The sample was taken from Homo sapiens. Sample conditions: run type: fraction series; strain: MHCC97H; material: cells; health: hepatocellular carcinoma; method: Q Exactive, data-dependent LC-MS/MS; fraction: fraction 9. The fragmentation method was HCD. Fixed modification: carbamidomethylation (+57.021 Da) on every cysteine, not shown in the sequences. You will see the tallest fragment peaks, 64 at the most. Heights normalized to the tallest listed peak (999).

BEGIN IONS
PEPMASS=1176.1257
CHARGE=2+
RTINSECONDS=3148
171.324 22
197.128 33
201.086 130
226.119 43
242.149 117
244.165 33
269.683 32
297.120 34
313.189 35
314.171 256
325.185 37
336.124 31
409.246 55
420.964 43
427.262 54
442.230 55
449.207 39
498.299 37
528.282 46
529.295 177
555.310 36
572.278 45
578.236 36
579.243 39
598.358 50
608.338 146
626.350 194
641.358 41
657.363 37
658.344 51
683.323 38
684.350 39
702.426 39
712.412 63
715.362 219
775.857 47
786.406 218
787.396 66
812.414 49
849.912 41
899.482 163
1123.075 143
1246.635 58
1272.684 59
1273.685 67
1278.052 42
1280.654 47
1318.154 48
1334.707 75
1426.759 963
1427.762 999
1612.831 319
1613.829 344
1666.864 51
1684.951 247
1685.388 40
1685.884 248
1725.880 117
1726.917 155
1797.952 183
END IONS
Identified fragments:
  529.295 y5
  658.344 y6 +E
  715.362 y7 +G
  786.406 y8 +A
  899.482 y9 +L
  1272.684 y12 +PYL
  1426.759 y14 +PG
  1612.831 y16 +GE
  1725.880 y17 +L
  201.086 b2 +EA
  314.171 b3 +L
  427.262 b4 +I
  555.310 b5 +Q
  626.350 b6 +A
  409.246 b4-H2O
  608.338 b6-H2O
  598.358 a6
  242.149 int. IQ
  313.189 int. IQA
  528.282 int. PGPYL
  1273.685 y12 isotope
  1427.762 y14 isotope
  1613.829 y16 isotope
Best match: EALIQALGEPGPYLLAGEGPLDK (prob. 0.99)
Modifications: none; Theoretical neutral mass: 2350.2420 Da; Explained intensity: 67%; Bonds covered: 13 of 22; From protein: Hepatocyte nuclear factor 1-alpha (HNF1A, P20823); Observed mass: 2350.237 Da; Order not fixed by the main ion series: E1-A2, G8-E9, P10-G11, P12-L14, G19-K23